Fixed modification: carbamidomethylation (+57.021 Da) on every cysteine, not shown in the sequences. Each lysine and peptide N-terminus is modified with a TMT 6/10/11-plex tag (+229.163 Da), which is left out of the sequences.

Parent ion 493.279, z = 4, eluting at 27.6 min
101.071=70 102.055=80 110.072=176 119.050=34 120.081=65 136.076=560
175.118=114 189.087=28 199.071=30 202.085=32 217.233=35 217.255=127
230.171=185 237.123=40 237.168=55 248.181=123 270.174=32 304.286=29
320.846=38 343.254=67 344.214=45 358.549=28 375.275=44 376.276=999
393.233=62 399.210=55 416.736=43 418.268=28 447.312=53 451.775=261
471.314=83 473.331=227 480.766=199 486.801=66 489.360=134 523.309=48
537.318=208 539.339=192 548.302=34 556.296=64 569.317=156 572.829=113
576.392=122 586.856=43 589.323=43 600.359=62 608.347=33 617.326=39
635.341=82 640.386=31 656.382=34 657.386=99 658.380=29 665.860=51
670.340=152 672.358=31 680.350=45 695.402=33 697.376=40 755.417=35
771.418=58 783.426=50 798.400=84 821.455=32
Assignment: AQH(+15.99)LHQLAADTYK (confidence 0.65); else AQHLH(+15.99)QLAADTYK (confidence 0.05); else another sequence or form (confidence 0.30)
Measured neutral mass: 1969.087 Da
Identified fragments, assuming the first: 101.071: Q immonium, 110.072: H immonium, 136.076: Y immonium, 230.171: cleaved tag, 270.174: y2^2, 320.846: b6^3, 376.276: y1, 416.736: b5^2, 480.766: b6^2, 539.339: y2, 572.829: b8^2, 608.347: b9^2, 640.386: y3, 665.860: b10^2, 695.402: b4, 755.417: y4, 771.418: y11^2

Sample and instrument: Material from Rattus norvegicus was analysed. Protease used: trypsin. The measurements used Q Exactive HF as the mass spectrometer and HCD for fragmentation.